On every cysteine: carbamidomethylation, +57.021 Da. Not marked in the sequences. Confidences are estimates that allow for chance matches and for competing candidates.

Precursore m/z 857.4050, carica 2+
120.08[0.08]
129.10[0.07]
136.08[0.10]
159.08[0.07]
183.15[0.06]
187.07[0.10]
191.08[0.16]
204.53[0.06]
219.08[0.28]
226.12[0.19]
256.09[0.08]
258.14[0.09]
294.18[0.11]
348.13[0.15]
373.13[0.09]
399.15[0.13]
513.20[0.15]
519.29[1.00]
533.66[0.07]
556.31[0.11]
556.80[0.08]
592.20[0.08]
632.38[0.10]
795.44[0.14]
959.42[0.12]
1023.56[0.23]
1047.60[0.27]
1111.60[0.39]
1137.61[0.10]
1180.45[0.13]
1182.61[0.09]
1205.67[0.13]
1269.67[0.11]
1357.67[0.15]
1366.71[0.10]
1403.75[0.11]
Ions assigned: 519.29 -> y4, 219.08 -> b2, 1023.56 -> y8, 226.12 -> internal PQ, 191.08 -> a2, 348.13 -> b3, 795.44 -> y6, 399.15 -> b4-CH4SO, 294.18 -> y2, 1366.71 -> y11, 136.08 -> imm Y, 632.38 -> y5, 120.08 -> imm F, 592.20 -> b5, 129.10 -> y1-H2O
Peptide: M(+15.99)AEDEVEVYIPQFK 0.99
Modifications: oxidation on M1
Mass error: -0.8 ppm
Bond coverage: 8 of 13
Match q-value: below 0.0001
Protein's organism: Homo sapiens
Stretches of unproven order: M1-A2, D4-E5, E7-V8, P11-Q12, F13-K14

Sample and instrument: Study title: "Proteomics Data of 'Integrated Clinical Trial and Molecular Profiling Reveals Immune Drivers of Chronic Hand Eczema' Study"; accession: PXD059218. Taxon: Homo sapiens. Sample details: material: skin. Digestion was done with trypsin. Mass spectrometer Orbitrap Exploris 480, fragmentation HCD.